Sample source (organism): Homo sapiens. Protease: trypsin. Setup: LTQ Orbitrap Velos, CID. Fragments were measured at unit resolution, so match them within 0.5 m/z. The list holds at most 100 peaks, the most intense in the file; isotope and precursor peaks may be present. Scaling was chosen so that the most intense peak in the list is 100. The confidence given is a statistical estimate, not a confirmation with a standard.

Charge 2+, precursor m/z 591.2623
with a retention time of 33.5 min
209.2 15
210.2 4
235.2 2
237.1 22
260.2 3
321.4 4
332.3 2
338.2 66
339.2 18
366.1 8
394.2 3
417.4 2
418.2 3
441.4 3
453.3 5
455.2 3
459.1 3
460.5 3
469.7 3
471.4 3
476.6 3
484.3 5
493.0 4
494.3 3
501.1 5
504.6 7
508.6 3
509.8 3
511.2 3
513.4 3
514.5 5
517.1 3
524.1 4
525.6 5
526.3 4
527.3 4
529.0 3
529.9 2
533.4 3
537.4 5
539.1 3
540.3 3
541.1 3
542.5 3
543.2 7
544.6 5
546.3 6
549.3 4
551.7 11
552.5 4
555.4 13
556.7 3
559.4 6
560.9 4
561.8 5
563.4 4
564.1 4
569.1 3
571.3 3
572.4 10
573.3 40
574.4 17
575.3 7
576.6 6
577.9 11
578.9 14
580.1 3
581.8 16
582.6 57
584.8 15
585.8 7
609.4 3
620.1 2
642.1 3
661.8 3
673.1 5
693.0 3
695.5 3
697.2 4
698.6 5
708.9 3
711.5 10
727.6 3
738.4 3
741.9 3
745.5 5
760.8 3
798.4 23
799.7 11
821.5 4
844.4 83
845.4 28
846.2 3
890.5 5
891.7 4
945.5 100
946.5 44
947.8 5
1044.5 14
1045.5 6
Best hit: HVFSEEDYR
P(correct): 99%
Mods: none
Elemental formula: C52H72N14O18
Calculated monoisotopic mass: 1180.5149 Da
Share of listed intensity explained: 50%
Backbone bonds with an ion: 4 of 8
From protein: Chromodomain-helicase-DNA-binding protein 4 (CHD4, Q14839)
Species: Homo sapiens
Measured neutral mass: 1180.510 Da
Termini: one end was not made by the enzyme
Order taken from the database: S4-D7, Y8-R9
Peak assignments:
- y(2), 338.2
- y(6), 798.4
- y(7), 945.5
- y(8), 1044.5
- b(2), 237.1
- b(7), 844.4
- a(2), 209.2
- y(5) or b(6)-H2O, 711.5
- prec-H2O++, 582.6
- b(7) M+1, 845.4
- y(7) M+1, 946.5
- y(8) M+1, 1045.5